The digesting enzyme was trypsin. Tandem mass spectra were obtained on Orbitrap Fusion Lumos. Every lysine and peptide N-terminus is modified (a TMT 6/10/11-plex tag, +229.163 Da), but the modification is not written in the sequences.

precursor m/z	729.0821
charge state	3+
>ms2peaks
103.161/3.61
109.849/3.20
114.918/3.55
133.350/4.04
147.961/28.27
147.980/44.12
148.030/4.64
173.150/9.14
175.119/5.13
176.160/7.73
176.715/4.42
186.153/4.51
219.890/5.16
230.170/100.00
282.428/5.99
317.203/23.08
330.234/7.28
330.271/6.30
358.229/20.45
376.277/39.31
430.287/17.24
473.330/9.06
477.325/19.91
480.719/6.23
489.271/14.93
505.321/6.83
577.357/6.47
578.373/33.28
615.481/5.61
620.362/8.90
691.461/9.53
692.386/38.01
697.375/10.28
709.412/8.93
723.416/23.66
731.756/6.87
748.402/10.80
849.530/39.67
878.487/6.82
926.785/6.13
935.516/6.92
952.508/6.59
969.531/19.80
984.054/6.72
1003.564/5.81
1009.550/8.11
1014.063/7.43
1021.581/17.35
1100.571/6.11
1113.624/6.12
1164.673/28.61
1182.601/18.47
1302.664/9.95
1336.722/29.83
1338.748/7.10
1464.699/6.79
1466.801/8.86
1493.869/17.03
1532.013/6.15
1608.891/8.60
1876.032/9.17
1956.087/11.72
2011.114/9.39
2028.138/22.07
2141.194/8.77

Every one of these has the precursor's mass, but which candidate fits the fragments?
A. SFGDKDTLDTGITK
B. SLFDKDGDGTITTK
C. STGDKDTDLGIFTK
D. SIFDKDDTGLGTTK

Choice B (SLFDKDGDGTITTK). b and y ions that find a matching peak: 3 for A, 16 for B, 3 for C and 12 for D.

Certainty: 99%
Fragment matches: 230.170 intact tag; 849.530 y6; 376.277 y1; 692.386 b4; 578.373 y3; 1336.722 b8; 1164.673 b6; 723.416 parent-NH3^3; 317.203 b1; 477.325 y2; 1021.581 y8; 430.287 b2; 1493.869 y10; 697.375 b9^2; 691.461 y4; 620.362 int. FDK; 1608.891 y11; 878.487 y12^2; 577.357 b3; 1003.564 y8-H2O